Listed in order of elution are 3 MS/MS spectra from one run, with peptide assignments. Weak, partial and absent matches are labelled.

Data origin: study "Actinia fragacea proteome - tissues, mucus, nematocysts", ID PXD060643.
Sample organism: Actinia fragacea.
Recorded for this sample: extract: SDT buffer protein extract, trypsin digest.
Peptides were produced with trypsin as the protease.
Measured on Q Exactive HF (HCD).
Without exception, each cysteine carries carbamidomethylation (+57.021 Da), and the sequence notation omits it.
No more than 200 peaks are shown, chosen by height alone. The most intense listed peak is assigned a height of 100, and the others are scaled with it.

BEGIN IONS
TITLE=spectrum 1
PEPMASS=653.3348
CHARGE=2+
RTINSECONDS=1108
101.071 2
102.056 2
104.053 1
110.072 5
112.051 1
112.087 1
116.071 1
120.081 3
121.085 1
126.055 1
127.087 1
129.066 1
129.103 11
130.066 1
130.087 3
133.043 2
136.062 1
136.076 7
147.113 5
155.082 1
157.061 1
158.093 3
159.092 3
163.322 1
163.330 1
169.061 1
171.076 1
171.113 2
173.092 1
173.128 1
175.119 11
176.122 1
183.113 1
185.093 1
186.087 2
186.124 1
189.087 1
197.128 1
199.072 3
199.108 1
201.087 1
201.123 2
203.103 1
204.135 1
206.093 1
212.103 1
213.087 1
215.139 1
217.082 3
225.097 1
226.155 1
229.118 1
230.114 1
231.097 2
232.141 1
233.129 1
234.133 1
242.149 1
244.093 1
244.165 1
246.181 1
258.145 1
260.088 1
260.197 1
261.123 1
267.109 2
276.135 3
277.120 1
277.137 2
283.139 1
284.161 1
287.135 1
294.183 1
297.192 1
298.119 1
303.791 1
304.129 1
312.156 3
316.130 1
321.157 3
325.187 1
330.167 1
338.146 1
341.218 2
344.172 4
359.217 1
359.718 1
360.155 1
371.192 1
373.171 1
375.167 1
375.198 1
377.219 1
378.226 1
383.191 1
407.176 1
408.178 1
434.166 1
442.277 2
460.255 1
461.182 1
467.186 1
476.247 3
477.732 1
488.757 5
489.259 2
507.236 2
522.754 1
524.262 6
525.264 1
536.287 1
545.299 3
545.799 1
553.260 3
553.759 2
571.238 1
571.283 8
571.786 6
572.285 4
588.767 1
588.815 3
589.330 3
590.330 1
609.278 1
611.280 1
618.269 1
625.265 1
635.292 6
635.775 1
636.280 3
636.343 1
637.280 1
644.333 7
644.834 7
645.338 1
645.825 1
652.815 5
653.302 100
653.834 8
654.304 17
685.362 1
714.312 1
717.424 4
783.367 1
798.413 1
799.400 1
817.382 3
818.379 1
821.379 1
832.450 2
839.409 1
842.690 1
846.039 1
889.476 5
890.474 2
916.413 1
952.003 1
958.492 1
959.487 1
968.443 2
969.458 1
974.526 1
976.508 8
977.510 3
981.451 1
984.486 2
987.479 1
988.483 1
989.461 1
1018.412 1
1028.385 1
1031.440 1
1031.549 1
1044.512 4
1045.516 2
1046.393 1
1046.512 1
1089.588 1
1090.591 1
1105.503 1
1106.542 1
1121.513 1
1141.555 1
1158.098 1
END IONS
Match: ESLSGDKLTAER
Confidence: 99%
Calculated monoisotopic mass: 1304.6572 Da
Mass error: -1.7 ppm
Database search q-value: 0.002
Fragment ions:
102.056 → a1
112.087 → immonium R-NH3
158.093 → y1-NH3
175.119 → y1
176.122 → y1 13C
189.087 → a2
199.072 → b2-H2O
217.082 → b2
258.145 → int. LSG
260.088 → int. SGD
287.135 → y2-NH3
312.156 → b3-H2O
330.167 → b3
359.217 → y6++
373.171 → int. LSGD
375.198 → y3
476.247 → y4
488.757 → y9++
489.259 → y9++ 13C
536.287 → y10-H2O++
545.299 → y10++
545.799 → y10++ 13C
571.238 → b6-H2O
588.815 → y11++
589.330 → y5
590.330 → y5 13C
644.333 → p-H2O++
644.834 → p-H2O++ 13C
645.338 → p-H2O++ 13C2
717.424 → y6
832.450 → y7
889.476 → y8
890.474 → y8 13C
958.492 → y9-H2O
959.487 → y9-NH3
976.508 → y9
977.510 → y9 13C
1089.588 → y10
1090.591 → y10 13C

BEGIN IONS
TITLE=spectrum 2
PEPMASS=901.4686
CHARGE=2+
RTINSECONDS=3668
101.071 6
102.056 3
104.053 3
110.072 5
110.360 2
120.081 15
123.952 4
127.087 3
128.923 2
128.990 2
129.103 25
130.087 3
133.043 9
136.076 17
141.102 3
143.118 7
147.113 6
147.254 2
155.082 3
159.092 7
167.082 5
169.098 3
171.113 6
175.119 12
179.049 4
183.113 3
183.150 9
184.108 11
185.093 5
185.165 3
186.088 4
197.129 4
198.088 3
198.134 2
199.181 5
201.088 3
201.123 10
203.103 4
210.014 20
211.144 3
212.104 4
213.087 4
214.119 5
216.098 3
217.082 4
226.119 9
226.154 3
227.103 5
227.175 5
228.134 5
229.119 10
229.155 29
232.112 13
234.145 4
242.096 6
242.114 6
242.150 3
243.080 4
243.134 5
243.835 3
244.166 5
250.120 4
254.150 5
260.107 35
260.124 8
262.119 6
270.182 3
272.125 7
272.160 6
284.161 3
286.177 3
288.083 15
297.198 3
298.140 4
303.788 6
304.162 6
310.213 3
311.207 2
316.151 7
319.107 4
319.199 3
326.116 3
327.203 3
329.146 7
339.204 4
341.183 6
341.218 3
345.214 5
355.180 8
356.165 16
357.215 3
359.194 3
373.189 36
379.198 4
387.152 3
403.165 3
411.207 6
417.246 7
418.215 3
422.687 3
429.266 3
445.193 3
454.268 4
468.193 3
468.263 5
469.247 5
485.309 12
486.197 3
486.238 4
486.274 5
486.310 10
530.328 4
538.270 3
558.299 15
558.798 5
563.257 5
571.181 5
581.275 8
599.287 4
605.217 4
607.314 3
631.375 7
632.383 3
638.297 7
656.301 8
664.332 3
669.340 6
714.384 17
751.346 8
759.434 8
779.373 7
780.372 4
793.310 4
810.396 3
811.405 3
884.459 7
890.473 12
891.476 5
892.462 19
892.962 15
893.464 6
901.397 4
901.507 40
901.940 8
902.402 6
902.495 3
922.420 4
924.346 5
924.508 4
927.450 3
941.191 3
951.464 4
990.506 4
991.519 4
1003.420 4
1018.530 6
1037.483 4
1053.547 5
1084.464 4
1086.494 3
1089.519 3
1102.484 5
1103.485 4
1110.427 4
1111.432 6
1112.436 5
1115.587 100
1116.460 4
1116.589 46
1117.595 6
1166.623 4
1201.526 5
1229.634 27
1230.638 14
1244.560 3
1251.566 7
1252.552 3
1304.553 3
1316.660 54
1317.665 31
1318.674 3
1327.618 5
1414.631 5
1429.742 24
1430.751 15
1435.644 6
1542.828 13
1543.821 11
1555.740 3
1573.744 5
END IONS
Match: QMLLSNPQMQTLVE[Methyl]R
Confidence: 70%
Could also be: none of these, 30%
Fragment ions:
101.071 → a1
104.053 → immonium M
175.119 → y1
183.113 → int. LS-H2O
184.108 → int. NP-CO
199.181 → int. LL-CO
201.123 → int. LS
212.104 → int. NP
226.119 → int. PQ
227.175 → int. LL
232.112 → a2
242.096 → b2-H2O
243.080 → b2-NH3
243.134 → int. VE[Methyl]
260.107 → b2
355.180 → b3-H2O
356.165 → b3-NH3
373.189 → b3
417.246 → y3
468.263 → b4-H2O
469.247 → b4-NH3
486.274 → b4
530.328 → y4
558.299 → y9++
558.798 → y9++ 13C
631.375 → y5
632.383 → y5 13C
669.340 → b6-H2O
759.434 → y6
890.473 → y7
891.476 → y7 13C
892.462 → p-H2O++
892.962 → p-H2O++ 13C
893.464 → p-H2O++ 13C2
1018.530 → y8
1115.587 → y9
1116.589 → y9 13C
1117.595 → y9 13C2
1229.634 → y10
1230.638 → y10 13C
1316.660 → y11
1317.665 → y11 13C
1318.674 → y11 13C2
1429.742 → y12
1430.751 → y12 13C
1542.828 → y13
1543.821 → y13 13C

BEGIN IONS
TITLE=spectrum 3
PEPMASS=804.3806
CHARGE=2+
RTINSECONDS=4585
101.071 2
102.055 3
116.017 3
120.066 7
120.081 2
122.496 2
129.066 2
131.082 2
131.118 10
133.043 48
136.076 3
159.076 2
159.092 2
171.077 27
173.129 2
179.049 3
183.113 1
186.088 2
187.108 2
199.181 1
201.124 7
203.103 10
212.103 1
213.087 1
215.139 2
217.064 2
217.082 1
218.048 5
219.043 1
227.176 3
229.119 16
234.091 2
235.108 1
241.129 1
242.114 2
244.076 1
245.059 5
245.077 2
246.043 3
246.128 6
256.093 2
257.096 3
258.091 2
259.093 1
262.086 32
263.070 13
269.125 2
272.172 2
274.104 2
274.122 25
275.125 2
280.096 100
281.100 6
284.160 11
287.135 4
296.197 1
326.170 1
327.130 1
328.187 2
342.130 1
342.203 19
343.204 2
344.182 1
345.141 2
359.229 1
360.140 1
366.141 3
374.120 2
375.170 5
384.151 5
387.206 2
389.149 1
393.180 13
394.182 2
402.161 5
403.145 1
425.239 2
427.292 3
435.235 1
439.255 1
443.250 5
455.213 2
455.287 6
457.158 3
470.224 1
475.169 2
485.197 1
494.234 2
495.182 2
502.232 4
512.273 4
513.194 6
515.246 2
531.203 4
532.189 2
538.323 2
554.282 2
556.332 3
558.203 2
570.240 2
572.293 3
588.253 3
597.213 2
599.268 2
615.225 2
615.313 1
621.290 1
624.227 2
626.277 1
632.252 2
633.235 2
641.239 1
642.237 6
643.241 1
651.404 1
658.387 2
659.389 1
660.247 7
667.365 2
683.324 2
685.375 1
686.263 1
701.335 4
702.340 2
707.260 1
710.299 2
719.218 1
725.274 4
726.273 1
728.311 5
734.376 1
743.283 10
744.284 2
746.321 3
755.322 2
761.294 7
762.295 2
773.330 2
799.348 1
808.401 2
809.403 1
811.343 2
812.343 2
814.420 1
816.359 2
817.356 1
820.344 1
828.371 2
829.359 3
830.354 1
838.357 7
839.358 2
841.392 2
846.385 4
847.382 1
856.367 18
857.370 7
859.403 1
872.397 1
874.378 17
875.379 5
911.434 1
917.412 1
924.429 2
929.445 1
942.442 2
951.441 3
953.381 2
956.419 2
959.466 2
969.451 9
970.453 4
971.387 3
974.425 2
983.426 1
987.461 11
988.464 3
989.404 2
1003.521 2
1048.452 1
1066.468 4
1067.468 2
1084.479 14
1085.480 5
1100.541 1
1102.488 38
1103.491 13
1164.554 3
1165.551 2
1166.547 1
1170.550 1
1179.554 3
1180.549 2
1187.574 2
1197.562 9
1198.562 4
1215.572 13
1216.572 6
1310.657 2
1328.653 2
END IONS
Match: GAGTDEETLIDILCT
Confidence: 99%
Calculated monoisotopic mass: 1606.7396 Da
Mass error: +4.4 ppm
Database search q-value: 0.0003
Fragment ions:
101.071 → a2
102.055 → y1-H2O
120.066 → y1
129.066 → b2
131.082 → int. GT-CO
133.043 → immonium C(cam)
159.076 → int. GT
186.088 → b3
199.181 → int. LI-CO
201.124 → int. ID-CO
215.139 → int. TL
217.082 → int. TD
227.176 → int. LI
229.119 → int. ID
245.077 → int. DE
246.128 → int. LC-CO
256.093 → int. GTD-H2O
259.093 → int. EE
262.086 → y2-H2O
269.125 → b4-H2O
274.104 → int. GTD
274.122 → int. LC
275.125 → int. LC 13C
280.096 → y2
281.100 → y2 13C
287.135 → b4
326.170 → int. ETL-H2O
342.130 → int. EET-H2O
342.203 → int. LID
343.204 → int. LID 13C
344.182 → int. ETL
345.141 → int. AGTD
360.140 → int. EET
374.120 → int. DEE
375.170 → y3-H2O
384.151 → b5-H2O
387.206 → int. ILC
393.180 → y3
394.182 → y3 13C
402.161 → b5
403.145 → int. GTDE
443.250 → int. TLID
455.287 → int. LIDI
475.169 → int. TDEE
502.232 → int. DILC
513.194 → b6-H2O
531.203 → b6
621.290 → y5
632.252 → a7
642.237 → b7-H2O
643.241 → b7-H2O 13C
660.247 → b7
734.376 → y6
743.283 → b8-H2O
744.284 → b8-H2O 13C
761.294 → b8
762.295 → b8 13C
846.385 → a9
847.382 → a9 13C
856.367 → b9-H2O
857.370 → b9-H2O 13C
874.378 → b9
875.379 → b9 13C
959.466 → a10
969.451 → b10-H2O
970.453 → b10-H2O 13C
987.461 → b10
988.464 → b10 13C
1084.479 → b11-H2O
1085.480 → b11-H2O 13C
1102.488 → b11
1103.491 → b11 13C
1187.574 → a12
1197.562 → b12-H2O
1198.562 → b12-H2O 13C
1215.572 → b12
1216.572 → b12 13C
1310.657 → b13-H2O
1328.653 → b13